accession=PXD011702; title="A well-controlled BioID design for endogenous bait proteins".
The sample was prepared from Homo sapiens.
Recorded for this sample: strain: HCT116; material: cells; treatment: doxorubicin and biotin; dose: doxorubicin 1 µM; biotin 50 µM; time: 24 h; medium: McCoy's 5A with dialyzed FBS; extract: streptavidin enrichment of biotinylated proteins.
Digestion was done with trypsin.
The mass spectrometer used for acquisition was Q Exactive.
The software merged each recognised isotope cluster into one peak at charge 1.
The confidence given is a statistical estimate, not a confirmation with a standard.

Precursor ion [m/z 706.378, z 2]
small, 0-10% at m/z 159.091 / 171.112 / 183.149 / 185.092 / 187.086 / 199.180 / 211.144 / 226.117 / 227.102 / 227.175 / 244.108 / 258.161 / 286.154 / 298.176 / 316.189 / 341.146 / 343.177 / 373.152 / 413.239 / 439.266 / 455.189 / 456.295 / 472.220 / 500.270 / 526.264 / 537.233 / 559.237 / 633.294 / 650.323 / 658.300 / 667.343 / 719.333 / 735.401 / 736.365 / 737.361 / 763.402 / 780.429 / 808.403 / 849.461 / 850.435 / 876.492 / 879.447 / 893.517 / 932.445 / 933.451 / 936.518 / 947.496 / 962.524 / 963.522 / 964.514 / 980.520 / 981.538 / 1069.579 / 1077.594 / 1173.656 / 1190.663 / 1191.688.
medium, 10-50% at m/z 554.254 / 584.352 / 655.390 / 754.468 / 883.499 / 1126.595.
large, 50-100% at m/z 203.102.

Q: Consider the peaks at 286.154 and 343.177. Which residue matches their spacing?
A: They sit 57.023 apart, and that matches glycine (G) (residue mass 57.021).

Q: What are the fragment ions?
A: 456.30 is y4, 584.35 is y6, 655.39 is y7, 883.50 is y9, 1069.58 is y10, 1126.60 is y11, 286.15 is b2, 343.18 is b3, 658.30 is b5, 439.27 is y4-NH3, 258.16 is a2, 226.12 is int. GAP, 373.15 is int. GWE, 472.22 is int. GWEV, 159.09 is Imm-W

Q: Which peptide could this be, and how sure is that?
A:
  VWGWEVAGAPALR - 0.99

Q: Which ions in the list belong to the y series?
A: y4, y6, y7, y9, y10 and y11.

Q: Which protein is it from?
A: Mitotic interactor and substrate of PLK1 (MISP, Q8IVT2), residues 525 to 537.

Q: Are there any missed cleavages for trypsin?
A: There are none.

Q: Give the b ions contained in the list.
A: b2, b3 and b5.